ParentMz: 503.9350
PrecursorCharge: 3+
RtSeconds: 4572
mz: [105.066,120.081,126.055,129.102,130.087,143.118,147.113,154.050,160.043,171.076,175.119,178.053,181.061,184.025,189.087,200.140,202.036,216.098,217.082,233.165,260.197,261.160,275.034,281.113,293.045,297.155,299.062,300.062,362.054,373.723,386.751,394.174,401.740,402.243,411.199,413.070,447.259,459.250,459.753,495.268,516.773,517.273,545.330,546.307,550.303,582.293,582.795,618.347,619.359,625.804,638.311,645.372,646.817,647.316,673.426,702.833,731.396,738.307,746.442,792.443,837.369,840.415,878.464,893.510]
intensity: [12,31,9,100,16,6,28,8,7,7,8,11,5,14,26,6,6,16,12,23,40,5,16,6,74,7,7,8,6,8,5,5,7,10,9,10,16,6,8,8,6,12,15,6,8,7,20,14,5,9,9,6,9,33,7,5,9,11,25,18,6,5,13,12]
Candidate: (pyro)-QGKNPDDVKIGDLK, probability 99%
PTMs: cyclisation to pyroglutamate on the N-terminus
Chemical formula: C65H108N18O23
Mass error: -0.2 ppm
Explained intensity: 30%
Bond coverage: 7 of 13
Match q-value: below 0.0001
Residues the ladder does not order: Q1-K3, P5-D7, I10-D12
Fragment ions: 129.10 -> y1-H2O, 130.09 -> y1-NH3, 147.11 -> y1, 260.20 -> y2, 297.16 -> b3, 386.75 -> y7++, 394.17 -> b4-NH3, 411.20 -> b4, 545.33 -> y5, 550.30 -> y10++, 625.80 -> b12++, 673.43 -> y6, 738.31 -> b7, 837.37 -> b8

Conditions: The sample analysed here came from Staphylococcus aureus. Experimental condition: material: cytoplasmic proteins; method: label-free nanoLC-MS/MS. The digesting enzyme was trypsin.